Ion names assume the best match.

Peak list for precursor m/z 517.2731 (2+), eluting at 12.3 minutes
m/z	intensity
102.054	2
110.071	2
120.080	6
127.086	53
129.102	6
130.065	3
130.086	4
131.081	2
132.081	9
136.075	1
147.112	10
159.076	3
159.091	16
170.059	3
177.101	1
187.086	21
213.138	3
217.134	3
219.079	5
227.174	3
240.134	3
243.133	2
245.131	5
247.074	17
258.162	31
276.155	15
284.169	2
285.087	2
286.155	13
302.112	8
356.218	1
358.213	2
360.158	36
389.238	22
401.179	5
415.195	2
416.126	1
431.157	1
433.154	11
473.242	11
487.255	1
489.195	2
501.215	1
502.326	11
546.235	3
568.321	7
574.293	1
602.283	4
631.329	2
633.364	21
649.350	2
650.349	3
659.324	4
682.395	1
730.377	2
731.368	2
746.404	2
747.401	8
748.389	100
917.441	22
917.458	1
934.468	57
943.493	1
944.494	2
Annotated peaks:
147.11	y1
276.16	y2
389.24	y3
502.33	y4
633.36	y5
748.39	y6
934.47	y7
286.16	b2
401.18	b3
129.10	y1-H2O
130.09	y1-NH3
730.38	y6-H2O
731.37	y6-NH3
917.44	y7-NH3
258.16	a2
217.13	internal ML-CO
219.08	internal DM-CO
227.17	internal LL
243.13	internal LE
245.13	internal ML
247.07	internal DM
302.11	internal WD
356.22	internal LLE
358.21	internal MLL
360.16	internal DML
433.15	internal WDM
473.24	internal DMLL
487.26	internal MLLE
546.24	internal WDML
102.05	E immonium
159.09	W immonium
Likeliest peptide: VWDMLLEK
Confidence in the match: confident, 99%
Not ruled out: nothing close
Mods: none
Formula: C48H76N10O13S
Theoretical neutral mass: 1032.5314 Da
Error: +0.2 ppm
Intensity explained: 73%
Order taken from the database: none

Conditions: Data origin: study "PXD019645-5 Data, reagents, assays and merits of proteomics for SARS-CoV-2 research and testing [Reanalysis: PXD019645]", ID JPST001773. The protease here was trypsin. Spectrometer: Orbitrap Fusion Lumos.